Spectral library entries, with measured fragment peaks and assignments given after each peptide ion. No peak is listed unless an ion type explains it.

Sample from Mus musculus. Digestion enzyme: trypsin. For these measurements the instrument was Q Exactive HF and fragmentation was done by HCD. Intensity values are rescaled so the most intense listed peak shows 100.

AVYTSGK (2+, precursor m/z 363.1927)
129.102   40 "y1-H2O"
130.086   16 "y1-NH3"
136.075   49 "Y immonium"
143.117   100 "a2"
145.060   2 "internal SG"
147.112   24 "y1"
161.091   2 "internal TS-CO"
171.076   3 "internal TS-H2O"
171.112   15 "b2"
186.123   11 "y2-H2O"
187.107   3 "y2-NH3"
189.086   4 "internal TS"
204.134   37 "y2"
237.122   10 "internal YT-CO"
247.107   8 "internal YT-H2O"
265.117   6 "internal YT"
273.155   6 "y3-H2O"
291.165   60 "y3"
374.202   4 "y4-H2O"
392.213   32 "y4"
537.265   8 "y5-H2O"
555.275   33 "y5"
654.345   3 "y6"
How sure: confident, 99%

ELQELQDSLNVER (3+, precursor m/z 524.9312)
158.092   15 "y1-NH3"
175.118   100 "y1"
215.138   50 "a2"
225.122   25 "b2-H2O"
243.133   20 "b2"
287.134   15 "y2-NH3"
304.161   34 "y2"
353.181   43 "b3-H2O"
371.190   14 "b3"
403.229   19 "y3"
482.223   22 "b4-H2O"
500.237   22 "b4"
517.270   85 "y4"
630.354   22 "y5"
832.413   23 "y7"
How sure: confident, 99%

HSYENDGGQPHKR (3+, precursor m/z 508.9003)
136.075   9 "Y immonium"
158.092   8 "y1-NH3"
175.119   80 "y1"
220.640   4 "y3^2"
223.107   26 "internal SY-CO"
225.098   31 "b2"
226.120   4 "internal QP"
230.076   8 "internal ND"
235.117   7 "internal PH"
251.101   8 "internal SY"
269.165   25 "y4^2"
303.214   20 "y2"
388.159   11 "b3"
390.214   10 "y7^2"
440.272   19 "y3"
517.204   21 "b4"
537.324   100 "y4"
762.406   5 "y7-NH3"
779.427   8 "y7"
How sure: confident, 99%

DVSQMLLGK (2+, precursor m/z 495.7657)
129.102   13 "y1-H2O"
130.086   5 "y1-NH3"
147.112   7 "y1"
186.123   4 "y2-H2O"
187.107   100 "a2"
198.086   1 "internal SQ-H2O"
204.134   18 "y2"
215.102   11 "b2"
216.097   23 "internal SQ"
217.136   3 "internal ML-CO"
245.131   5 "internal ML"
260.105   2 "internal QM"
317.217   16 "y3"
329.128   2 "internal SQM-H2O"
347.137   20 "internal SQM"
373.188   2 "internal QML"
430.300   7 "y4"
460.221   7 "internal SQML"
561.339   8 "y5"
689.400   2 "y6"
776.430   17 "y7"
How sure: confident, 99%

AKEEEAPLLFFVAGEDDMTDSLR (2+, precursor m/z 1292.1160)
175.119   16 "y1"
183.149   7 "internal PL-CO"
200.138   17 "b2"
201.087   8 "internal EA"
211.144   8 "internal PL"
228.134   5 "internal VAG"
241.082   11 "internal EE-H2O"
259.091   8 "internal EE"
271.175   4 "y2-NH3"
311.171   12 "b3-H2O"
324.227   7 "internal PLL"
329.181   13 "b3"
357.174   6 "internal VAGE"
370.123   10 "internal EEE-H2O"
375.234   56 "y3"
388.133   13 "internal EEE"
440.212   8 "b4-H2O"
458.224   12 "b4"
459.171   13 "internal EEEA"
471.295   3 "internal PLLF"
569.257   12 "b5-H2O"
587.265   22 "b5"
618.365   3 "internal PLLFF"
630.308   12 "a6"
640.290   18 "b6-H2O"
658.301   40 "b6"
717.429   3 "internal PLLFFV"
722.348   34 "y6"
837.372   28 "y7"
840.445   6 "a8"
868.443   16 "b8"
952.401   12 "y8"
981.518   22 "b9"
1081.442   3 "y9"
1128.593   12 "b10"
1138.461   37 "y10"
1209.501   50 "y11"
1308.574   30 "y12"
1374.707   9 "b12"
1445.756   6 "b13"
1455.637   52 "y13"
1602.705   61 "y14"
1715.792   26 "y15"
1828.849   8 "y16"
1925.938   100 "y17"
1996.973   18 "y18"
2125.969   3 "y19"
How sure: confident, 99%

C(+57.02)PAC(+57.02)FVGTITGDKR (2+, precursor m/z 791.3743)
175.119   43 "y1"
230.094   11 "a2"
303.213   100 "y2"
329.124   74 "b3"
489.154   10 "b4"
576.316   38 "y5"
847.460   64 "y8"
946.522   42 "y9"
1093.597   19 "y10"
1253.609   13 "y11"
1324.668   9 "y12"
How sure: confident, 99%